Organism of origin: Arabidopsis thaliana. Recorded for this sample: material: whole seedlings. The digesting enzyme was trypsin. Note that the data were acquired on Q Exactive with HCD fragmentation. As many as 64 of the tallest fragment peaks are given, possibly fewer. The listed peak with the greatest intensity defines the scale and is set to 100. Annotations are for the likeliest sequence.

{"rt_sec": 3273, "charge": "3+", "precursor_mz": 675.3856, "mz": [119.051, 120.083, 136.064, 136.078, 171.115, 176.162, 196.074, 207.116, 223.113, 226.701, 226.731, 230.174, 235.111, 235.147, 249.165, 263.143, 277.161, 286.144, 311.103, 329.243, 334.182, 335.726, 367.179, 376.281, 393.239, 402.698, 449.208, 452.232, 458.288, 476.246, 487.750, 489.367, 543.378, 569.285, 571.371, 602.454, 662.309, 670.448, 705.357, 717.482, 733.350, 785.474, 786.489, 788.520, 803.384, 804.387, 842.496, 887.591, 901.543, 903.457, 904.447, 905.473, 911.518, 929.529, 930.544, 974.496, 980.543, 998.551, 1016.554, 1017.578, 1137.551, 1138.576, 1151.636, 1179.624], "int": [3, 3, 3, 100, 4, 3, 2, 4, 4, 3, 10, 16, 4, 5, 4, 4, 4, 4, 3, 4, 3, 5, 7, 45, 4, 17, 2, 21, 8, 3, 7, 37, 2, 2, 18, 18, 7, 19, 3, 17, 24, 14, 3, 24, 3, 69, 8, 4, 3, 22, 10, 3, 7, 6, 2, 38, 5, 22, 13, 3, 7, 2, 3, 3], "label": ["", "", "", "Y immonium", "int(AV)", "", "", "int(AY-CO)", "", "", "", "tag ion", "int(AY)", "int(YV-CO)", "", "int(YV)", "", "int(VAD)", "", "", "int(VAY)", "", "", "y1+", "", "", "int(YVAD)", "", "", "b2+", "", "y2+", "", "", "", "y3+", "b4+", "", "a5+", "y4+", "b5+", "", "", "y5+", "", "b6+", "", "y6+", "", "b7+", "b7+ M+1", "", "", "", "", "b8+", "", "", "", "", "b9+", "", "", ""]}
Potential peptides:
  (tmt)-DMEGAAVAYVADLLK(tmt): firm
Formula: C85[13C]8H152N18[15N]2O27S
Precursor mass error: +14.0 ppm
Backbone bonds with an ion: 12 of 14
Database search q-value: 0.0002
Residues whose order the peaks leave open: D1-M2, E3-G4